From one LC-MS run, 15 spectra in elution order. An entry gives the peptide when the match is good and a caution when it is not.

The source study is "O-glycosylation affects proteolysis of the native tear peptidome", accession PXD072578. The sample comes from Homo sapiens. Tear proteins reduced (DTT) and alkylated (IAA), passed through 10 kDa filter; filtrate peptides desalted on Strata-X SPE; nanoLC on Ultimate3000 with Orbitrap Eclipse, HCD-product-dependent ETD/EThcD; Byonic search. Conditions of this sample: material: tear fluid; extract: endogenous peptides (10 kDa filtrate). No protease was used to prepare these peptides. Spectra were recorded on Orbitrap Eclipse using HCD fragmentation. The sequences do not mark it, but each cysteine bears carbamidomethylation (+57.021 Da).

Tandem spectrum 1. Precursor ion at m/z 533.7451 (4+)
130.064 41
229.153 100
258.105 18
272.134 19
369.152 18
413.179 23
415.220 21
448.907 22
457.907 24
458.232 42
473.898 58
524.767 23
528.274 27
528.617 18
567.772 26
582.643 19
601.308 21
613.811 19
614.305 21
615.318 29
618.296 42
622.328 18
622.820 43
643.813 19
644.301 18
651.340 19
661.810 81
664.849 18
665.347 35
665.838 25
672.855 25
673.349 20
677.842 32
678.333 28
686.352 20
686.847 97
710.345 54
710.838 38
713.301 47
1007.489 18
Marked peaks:
mz,ion
413.18,y3
567.77,y10(2+)
618.30,y11(2+)
661.81,y12(2+)
710.35,y13(2+)
473.90,y13(3+)
369.15,b4
713.30,b7
258.11,y2-H2O
710.84,b14-H2O(2+)
Top hit: SSHGWTGPSTGVRQGSHHEQ
Certainty: high, 90%
Runners-up: none

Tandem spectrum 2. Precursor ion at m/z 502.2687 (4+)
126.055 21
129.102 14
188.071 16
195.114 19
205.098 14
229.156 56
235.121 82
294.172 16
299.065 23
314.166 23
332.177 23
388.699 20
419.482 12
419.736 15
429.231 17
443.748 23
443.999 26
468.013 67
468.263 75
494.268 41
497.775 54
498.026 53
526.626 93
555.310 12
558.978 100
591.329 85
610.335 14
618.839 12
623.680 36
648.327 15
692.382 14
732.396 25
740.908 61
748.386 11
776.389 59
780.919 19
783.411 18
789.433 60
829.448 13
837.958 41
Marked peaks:
mz,ion
692.38,y11(2+)
740.91,y12(2+)
789.43,y13(2+)
526.63,y13(3+)
837.96,y14(2+)
558.98,y14(3+)
419.48,y14(4+)
591.33,y15(3+)
443.75,y15(4+)
623.68,y16(3+)
468.01,y16(4+)
235.12,b2
332.18,b3
429.23,b4
610.34,y10-NH3(2+)
732.40,y12-NH3(2+)
780.92,y13-NH3(2+)
829.45,y14-NH3(2+)
314.17,b3-H2O
497.78,precursor-H2O(4+)
498.03,precursor-NH3(4+)
195.11,int(PP)
419.74,y14(4+)+i
444.00,y15(4+)+i
468.26,y16(4+)+i
Top hit: HPPPPPFQNQQRPPRRG
Certainty: high, 90%
Runners-up: none

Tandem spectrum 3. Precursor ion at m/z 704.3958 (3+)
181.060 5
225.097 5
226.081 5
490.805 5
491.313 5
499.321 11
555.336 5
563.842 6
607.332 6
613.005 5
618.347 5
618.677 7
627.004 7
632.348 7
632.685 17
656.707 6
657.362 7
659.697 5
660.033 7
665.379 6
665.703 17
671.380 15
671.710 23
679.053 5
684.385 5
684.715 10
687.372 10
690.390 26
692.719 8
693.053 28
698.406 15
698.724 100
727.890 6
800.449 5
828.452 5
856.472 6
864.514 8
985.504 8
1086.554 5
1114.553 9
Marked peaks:
mz,ion
499.32,y9(2+)
563.84,y10(2+)
800.45,y14(2+)
985.50,b8
1114.55,b9
490.81,y9-NH3(2+)
727.89,y13-NH3(2+)
225.10,b2-H2O
226.08,b2-NH3
1086.55,a9
698.72,precursor-NH3(3+)
Top hit: QNLRKSEEEVAARRARVV
Certainty: low, 60%
Runners-up: none

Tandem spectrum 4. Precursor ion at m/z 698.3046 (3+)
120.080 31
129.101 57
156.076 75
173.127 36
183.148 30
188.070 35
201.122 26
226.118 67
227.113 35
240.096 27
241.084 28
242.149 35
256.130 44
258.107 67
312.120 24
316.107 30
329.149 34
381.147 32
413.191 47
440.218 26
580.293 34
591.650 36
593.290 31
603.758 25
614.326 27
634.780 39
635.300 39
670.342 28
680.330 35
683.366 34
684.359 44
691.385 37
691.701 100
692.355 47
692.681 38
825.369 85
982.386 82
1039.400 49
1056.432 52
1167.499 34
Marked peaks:
mz,ion
156.08,y1
316.11,y2
825.37,y8
413.19,y8(2+)
593.29,b4
982.39,b7
1039.40,b8
1167.50,b9
634.78,b10(2+)
227.11,b2-NH3
226.12,int(PGA)
256.13,int(TPG)
Top hit: SRYWCNDGKTPGAVNACH
Certainty: high, 90%
Runners-up: none

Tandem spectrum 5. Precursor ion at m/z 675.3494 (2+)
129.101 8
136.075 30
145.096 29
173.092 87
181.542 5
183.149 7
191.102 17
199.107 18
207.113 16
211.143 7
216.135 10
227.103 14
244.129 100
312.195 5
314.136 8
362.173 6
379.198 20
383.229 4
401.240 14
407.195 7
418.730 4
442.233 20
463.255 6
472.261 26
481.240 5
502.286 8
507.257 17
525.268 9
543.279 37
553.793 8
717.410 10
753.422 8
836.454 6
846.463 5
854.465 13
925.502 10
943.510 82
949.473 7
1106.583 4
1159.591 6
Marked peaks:
mz,ion
191.10,y2
401.24,y4
502.29,y5
717.41,y7
846.46,y8
943.51,y9
472.26,y9(2+)
1106.58,y10
553.79,y10(2+)
173.09,b2
244.13,b3
407.20,b4
949.47,b9
1159.59,b11
383.23,y4-H2O
925.50,y9-H2O
463.26,y9-H2O(2+)
145.10,a2
216.14,a3
379.20,a4
183.15,int(PL-CO)
199.11,int(TP)
211.14,int(PL)
227.10,int(PE)
312.20,int(TPL)
314.14,int(PES)
442.23,int(PESK)
543.28,int(PESKT)
136.08,Y immonium
Top hit: TAAYPESKTPLTA
Certainty: very high, 99%
Runners-up: none

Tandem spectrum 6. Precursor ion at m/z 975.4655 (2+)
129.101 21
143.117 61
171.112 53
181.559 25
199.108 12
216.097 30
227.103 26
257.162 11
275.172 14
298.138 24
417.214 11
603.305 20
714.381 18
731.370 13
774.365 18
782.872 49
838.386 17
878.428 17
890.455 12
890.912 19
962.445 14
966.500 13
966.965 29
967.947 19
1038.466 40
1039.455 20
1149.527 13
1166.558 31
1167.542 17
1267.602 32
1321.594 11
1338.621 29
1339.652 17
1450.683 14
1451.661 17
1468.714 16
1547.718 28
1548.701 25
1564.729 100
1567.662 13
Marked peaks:
mz,ion
417.21,y3
603.31,y4
731.37,y5
878.43,y6
1038.47,y7
1166.56,y8
1267.60,y9
1338.62,y10
1564.73,y12
782.87,y12(2+)
171.11,b2
1149.53,y8-NH3
1321.59,y10-NH3
1547.72,y12-NH3
774.37,y12-NH3(2+)
838.39,y13-NH3(2+)
143.12,a2
966.97,precursor-NH3(2+)
199.11,int(PE-CO)
216.10,int(SQ)
227.10,int(PE)
298.14,int(PEA)
Top hit: AVSQPEATKCFQWQRN
Certainty: very high, 99%
Runners-up: none

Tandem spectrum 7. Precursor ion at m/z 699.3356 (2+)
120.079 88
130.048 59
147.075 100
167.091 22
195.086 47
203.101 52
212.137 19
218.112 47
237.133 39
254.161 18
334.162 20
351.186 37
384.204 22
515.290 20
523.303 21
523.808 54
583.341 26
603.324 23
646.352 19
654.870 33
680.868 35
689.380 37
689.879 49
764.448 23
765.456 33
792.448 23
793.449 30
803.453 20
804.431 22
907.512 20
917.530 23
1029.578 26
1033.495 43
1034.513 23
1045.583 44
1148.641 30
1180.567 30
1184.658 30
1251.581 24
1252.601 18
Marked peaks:
mz,ion
147.08,y1
218.11,y2
646.35,b5
1033.50,b9
1180.57,b10
1251.58,b11
130.05,y1-NH3
120.08,F immonium
Top hit: KQFIENGSEFAQ
Certainty: high, 90%
Runners-up: none

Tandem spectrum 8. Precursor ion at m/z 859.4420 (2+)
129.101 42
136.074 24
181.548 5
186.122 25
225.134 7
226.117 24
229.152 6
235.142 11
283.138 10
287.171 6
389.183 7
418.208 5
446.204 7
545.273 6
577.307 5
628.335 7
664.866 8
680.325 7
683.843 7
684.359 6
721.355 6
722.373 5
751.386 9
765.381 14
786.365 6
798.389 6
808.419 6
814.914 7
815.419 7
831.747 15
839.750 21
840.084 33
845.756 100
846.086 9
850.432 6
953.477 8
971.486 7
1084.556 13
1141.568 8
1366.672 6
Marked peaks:
mz,ion
577.31,y5
186.12,b2
287.17,b3
680.33,b6
808.42,b7
971.49,b8
1084.56,b9
1141.57,b10
1366.67,b12
683.84,b12(2+)
765.38,b13(2+)
814.91,b14(2+)
953.48,b8-H2O
850.43,precursor-H2O(2+)
283.14,int(GPQ)
389.18,int(PQY)
446.20,int(GPQY)
136.07,Y immonium
815.42,b14(2+)+i
Top hit: GKTTYEKYLGPQYVA
Certainty: very high, 99%
Runners-up: none

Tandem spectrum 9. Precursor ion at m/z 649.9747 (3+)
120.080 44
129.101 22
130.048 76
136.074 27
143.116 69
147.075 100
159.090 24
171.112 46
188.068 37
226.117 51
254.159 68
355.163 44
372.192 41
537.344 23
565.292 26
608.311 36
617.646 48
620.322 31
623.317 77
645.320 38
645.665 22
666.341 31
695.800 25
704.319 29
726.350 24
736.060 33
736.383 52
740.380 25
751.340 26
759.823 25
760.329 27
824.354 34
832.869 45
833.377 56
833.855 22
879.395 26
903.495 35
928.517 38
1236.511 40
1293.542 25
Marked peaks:
mz,ion
147.08,y1
372.19,y3
832.87,y16(2+)
171.11,b2
537.34,b5
903.50,b9
645.32,b13(2+)
130.05,y1-NH3
355.16,y3-NH3
824.35,y16-NH3(2+)
751.34,b15-H2O(2+)
143.12,a2
833.38,y16(2+)+i
Top hit: GLLPRPPGDSGNQDDGPQQ
Certainty: high, 90%
Runners-up: none

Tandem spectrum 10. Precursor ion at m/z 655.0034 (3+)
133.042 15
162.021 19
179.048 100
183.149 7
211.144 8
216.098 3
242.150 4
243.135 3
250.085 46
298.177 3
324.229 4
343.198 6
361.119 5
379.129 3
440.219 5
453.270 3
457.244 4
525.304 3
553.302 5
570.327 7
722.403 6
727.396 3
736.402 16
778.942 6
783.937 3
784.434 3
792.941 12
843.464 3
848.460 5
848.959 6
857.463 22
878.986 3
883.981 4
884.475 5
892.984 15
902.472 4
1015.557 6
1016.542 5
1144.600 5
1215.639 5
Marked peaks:
mz,ion
179.05,y1
250.09,y2
379.13,y3
242.15,b3
343.20,b4
457.24,b5
570.33,b6
736.40,b14(2+)
792.94,b15(2+)
857.46,b16(2+)
892.98,b17(2+)
361.12,y3-H2O
440.22,b5-NH3
553.30,b6-NH3
727.40,b14-H2O(2+)
783.94,b15-H2O(2+)
784.43,b15-NH3(2+)
848.46,b16-H2O(2+)
848.96,b16-NH3(2+)
883.98,b17-H2O(2+)
884.48,b17-NH3(2+)
183.15,int(PL-CO)
211.14,int(PL)
216.10,int(TN)
243.14,int(LE)
298.18,int(SPL)
324.23,int(PLL)
453.27,int(PLLE)
133.04,C(cam) immonium
Top hit: AGITNLKKCSTSPLLEAC
Certainty: high, 90%
Runners-up: none

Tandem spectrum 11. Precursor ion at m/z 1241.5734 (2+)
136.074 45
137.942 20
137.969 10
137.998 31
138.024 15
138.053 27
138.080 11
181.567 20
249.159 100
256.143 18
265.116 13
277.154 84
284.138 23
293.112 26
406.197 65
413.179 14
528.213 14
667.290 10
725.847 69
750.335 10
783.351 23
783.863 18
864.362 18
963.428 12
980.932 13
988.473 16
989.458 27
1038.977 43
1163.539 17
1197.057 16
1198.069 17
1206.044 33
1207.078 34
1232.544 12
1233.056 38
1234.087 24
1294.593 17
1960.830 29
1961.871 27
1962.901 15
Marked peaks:
mz,ion
750.34,y6
864.36,y7
963.43,y8
1163.54,y10
1294.59,y11
725.85,y12(2+)
783.35,y13(2+)
989.46,y16(2+)
1038.98,y17(2+)
277.15,b2
406.20,b3
988.47,b16(2+)
1197.06,b19(2+)
1960.83,y16-NH3
980.93,y16-NH3(2+)
249.16,a2
1233.06,precursor-NH3(2+)
256.14,int(PW-CO)
265.12,int(YE-CO)
284.14,int(PW)
293.11,int(YE)
413.18,int(PWE)
136.07,Y immonium
Top hit: IYEVPWEDRMSLVNSRCQEA
Certainty: very high, 99%
Runners-up: none

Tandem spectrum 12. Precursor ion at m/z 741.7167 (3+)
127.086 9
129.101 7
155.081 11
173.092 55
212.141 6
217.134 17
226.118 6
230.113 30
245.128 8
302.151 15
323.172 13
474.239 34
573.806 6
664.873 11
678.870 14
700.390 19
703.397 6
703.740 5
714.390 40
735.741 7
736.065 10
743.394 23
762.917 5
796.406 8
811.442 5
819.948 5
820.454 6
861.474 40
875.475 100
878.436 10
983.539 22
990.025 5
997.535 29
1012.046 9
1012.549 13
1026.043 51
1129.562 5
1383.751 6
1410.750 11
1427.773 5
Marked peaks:
mz,ion
173.09,y2
230.11,y3
474.24,y5
796.41,y8
573.81,b11(2+)
678.87,b13(2+)
1427.77,b14
714.39,b14(2+)
762.92,b15(2+)
811.44,b16(2+)
875.48,b17(2+)
997.54,b19(2+)
1026.04,b20(2+)
878.44,b8-NH3
1129.56,b11-NH3
1410.75,b14-NH3
302.15,int(PFG)
323.17,int(PPQ)
Top hit: [-17.0265]-QRGPRGPYPPGPLAPPQPFGPG
Certainty: high, 90%
Runners-up: none

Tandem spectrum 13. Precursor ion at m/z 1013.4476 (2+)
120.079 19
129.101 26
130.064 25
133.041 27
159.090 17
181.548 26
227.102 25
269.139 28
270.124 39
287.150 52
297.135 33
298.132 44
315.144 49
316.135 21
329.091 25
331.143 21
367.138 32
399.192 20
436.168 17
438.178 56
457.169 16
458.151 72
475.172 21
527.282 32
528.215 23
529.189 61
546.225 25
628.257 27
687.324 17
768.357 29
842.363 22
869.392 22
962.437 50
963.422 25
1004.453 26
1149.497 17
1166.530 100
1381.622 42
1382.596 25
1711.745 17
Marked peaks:
mz,ion
768.36,y5
869.39,y6
1166.53,y9
1381.62,y11
1711.75,y14
315.14,b2
475.17,b3
316.14,y2-NH3
1149.50,y9-NH3
297.14,b2-H2O
457.17,b3-H2O
458.15,b3-NH3
529.19,b4-NH3
628.26,b5-NH3
842.36,b7-H2O
287.15,a2
1004.45,precursor-H2O(2+)
227.10,int(PE)
331.14,int(CAV)
527.28,int(PEATK)
120.08,F immonium
133.04,C(cam) immonium
159.09,W immonium
Top hit: QWCAVSQPEATKCFQW
Certainty: high, 90%
Runners-up: none

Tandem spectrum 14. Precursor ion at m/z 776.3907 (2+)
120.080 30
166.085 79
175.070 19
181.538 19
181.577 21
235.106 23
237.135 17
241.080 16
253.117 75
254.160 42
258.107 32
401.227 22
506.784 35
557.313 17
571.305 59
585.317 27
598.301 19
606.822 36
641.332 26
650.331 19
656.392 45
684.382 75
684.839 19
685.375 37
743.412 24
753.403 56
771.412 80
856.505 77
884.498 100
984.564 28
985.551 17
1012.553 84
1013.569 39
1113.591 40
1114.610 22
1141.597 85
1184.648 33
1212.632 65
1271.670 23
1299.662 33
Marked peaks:
mz,ion
166.09,y1
253.12,y2
254.16,b2
401.23,b3
585.32,b5
684.38,b6
771.41,b7
884.50,b8
1012.55,b9
506.78,b9(2+)
1141.60,b10
571.31,b10(2+)
1212.63,b11
606.82,b11(2+)
1299.66,b12
650.33,b12(2+)
235.11,y2-H2O
237.14,b2-NH3
753.40,b7-H2O
598.30,b11-NH3(2+)
641.33,b12-H2O(2+)
684.84,b13-H2O(2+)
557.31,a5
743.41,a7
856.51,a8
984.56,a9
1271.67,a12
175.07,int(SS)
258.11,int(QE)
120.08,F immonium
Top hit: PRFPSVSLQEASSF
Certainty: very high, 99%
Runners-up: none

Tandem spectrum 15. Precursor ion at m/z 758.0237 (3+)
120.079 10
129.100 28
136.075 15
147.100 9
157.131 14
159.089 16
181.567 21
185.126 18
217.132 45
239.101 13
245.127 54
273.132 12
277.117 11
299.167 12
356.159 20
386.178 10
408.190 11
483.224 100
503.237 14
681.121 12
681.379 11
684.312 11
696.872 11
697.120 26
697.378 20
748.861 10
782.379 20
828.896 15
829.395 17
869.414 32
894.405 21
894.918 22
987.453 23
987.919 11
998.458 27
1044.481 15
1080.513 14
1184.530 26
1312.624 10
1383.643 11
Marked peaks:
mz,ion
782.38,y7
869.41,y8
998.46,y9
1184.53,y10
1312.62,y11
1383.64,y12
828.90,y14(2+)
894.41,y15(2+)
987.45,y16(2+)
1044.48,y17(2+)
185.13,b2
299.17,b3
273.13,y5-NH3(2+)
157.13,a2
136.08,Y immonium
159.09,W immonium
829.40,y14(2+)+i
Top hit: LANWMCLAKWESGYNTRAT
Certainty: very high, 99%
Runners-up: none